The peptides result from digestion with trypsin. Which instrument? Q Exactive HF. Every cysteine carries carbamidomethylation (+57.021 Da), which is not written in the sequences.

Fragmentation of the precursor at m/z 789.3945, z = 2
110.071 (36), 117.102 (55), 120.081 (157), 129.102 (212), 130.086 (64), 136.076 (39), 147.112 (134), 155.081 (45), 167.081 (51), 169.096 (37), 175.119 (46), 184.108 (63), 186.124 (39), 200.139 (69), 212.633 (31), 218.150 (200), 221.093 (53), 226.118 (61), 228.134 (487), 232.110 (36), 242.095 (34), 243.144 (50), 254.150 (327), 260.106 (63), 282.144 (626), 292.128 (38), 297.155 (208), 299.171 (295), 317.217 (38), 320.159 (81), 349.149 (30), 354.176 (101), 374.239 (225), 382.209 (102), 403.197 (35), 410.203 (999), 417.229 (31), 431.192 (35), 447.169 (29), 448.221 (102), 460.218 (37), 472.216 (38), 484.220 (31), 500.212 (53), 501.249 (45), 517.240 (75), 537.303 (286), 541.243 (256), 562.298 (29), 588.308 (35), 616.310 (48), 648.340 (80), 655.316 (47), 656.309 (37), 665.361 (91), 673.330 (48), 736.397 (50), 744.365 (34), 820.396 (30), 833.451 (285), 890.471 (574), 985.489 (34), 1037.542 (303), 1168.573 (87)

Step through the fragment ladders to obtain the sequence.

For precursor m/z 789.3945 and charge 2+: neutral mass 1576.774 Da.

y ladder, read from the C-terminal end, beginning with water plus a proton (19.018):
y1 147.112: +128.094 = K
y2 218.150: +71.038 = A
y3 317.217: +99.067 = V
y4 374.239: +57.022 = G
y5 537.303: +163.064 = Y
y6 665.361: +128.058 = Q
y7 736.397: +71.036 = A
y8 833.451: +97.054 = P
y9 890.471: +57.020 = G
y10 1037.542: +147.071 = F
y11 1168.573: +131.031 = M
The gap from the last y ion to the whole peptide (MH+) is 409.21, which corresponds to a gap, not read here

Stepping through the b ions from the N-terminus, beginning from a proton (1.007):
b(n) 282.144: +281.137 = a gap, not read here
b(n) 410.203: +128.059 = Q
b(n) 541.243: +131.040 = M

Combined: (281.137 Da)QMFGPAQYGVAK. These steps give only the mass of each gap.

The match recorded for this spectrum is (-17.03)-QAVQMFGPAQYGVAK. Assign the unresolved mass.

Gap 281.137 -> (-17.03)-QAV (281.138)
The peptide's calculated mass is 1576.771 Da.

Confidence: 0.99
Peak annotations: 147.112 y(1), 218.150 y(2), 317.217 y(3), 374.239 y(4), 537.303 y(5), 665.361 y(6), 736.397 y(7), 833.451 y(8), 417.229 y(8)^2+, 890.471 y(9), 1037.542 y(10), 1168.573 y(11), 282.144 b(3), 410.203 b(4), 541.243 b(5), 129.102 y(1)-H2O, 130.086 y(1)-NH3, 200.139 y(2)-H2O, 648.340 y(6)-NH3, 155.081 a(2), 254.150 a(3), 382.209 a(4), 169.096 int PA, 221.093 int YG, 226.118 int GPA, 228.134 int VQ, 232.110 int QM-CO, 260.106 int QM, 292.128 int QY, 297.155 int PAQ, 299.171 int AVQ, 320.159 int YGV, 349.149 int QYG, 354.176 int GPAQ, 448.221 int QYGV, 460.218 int PAQY, 517.240 int PAQYG, 616.310 int PAQYGV, 120.081 immonium F, 136.076 immonium Y